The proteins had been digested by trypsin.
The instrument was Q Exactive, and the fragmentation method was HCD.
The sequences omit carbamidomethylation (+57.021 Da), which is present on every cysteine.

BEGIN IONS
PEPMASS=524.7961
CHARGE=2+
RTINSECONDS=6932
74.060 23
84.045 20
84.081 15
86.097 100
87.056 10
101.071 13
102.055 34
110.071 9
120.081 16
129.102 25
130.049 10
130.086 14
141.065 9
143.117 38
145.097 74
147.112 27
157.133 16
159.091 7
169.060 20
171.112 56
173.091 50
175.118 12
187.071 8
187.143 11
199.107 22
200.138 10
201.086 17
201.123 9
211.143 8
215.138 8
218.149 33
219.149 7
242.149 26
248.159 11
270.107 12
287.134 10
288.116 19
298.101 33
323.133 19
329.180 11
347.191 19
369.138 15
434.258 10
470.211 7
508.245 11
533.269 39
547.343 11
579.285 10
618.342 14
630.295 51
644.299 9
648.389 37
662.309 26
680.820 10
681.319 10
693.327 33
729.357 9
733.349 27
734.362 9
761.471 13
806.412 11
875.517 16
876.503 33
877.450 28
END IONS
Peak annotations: immonium L/I = 86.097, a_2 = 145.097, b_2 = 173.091, y_6 = 648.389, y_8 = 876.503, y_1 = 147.112, y_1-18 = 129.102, a_1 = 74.060, b_3 = 288.116, immonium K-17 = 84.081, y_1-17 = 130.086, y_7 = 761.471, b_3-18 = 270.107, y_2 = 248.159, y_5 = 547.343, y_4 = 434.258
Likeliest peptide: TAN[Deamidated]ITLSVTK
Probability: 98%
Close rivals: -
Modifications: deamidation on N3; Molecular formula: C45H81N11O17; Theoretical neutral mass: 1047.5812 Da; Mass error: -3.4 ppm; Bonds covered: 7 of 9; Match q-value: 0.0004; Neutral mass: 1047.578 Da; Residues the ladder does not order: T1-A2, S7-V8